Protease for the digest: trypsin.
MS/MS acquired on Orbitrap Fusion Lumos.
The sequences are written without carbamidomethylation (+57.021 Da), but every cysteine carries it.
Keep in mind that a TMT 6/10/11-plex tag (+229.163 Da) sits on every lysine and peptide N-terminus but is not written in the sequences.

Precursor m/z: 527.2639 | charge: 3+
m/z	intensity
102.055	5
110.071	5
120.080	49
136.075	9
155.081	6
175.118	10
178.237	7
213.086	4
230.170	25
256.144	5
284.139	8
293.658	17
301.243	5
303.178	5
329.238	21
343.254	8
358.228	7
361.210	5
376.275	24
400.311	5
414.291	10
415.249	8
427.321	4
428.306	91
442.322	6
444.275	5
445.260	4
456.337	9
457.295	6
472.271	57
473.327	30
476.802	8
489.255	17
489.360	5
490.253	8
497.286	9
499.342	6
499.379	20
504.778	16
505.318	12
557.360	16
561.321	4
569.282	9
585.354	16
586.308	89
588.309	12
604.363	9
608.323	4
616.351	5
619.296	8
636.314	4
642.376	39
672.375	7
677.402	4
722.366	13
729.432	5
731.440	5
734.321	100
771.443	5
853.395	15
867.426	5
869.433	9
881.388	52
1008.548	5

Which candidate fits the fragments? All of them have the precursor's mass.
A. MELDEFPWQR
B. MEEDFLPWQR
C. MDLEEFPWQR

Chosen: B (MEEDFLPWQR).

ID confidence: secure
Peak labels: immonium E (102.055); immonium F (120.080); y1 (175.118); tag ion (230.170); y4++ (293.658); y2 (303.178); b1 (361.210); y3 (489.255); b2 (490.253); y4-NH3 (569.282); y4 (586.308); b3 (619.296); b4 (734.321); a5 (853.395); b5 (881.388)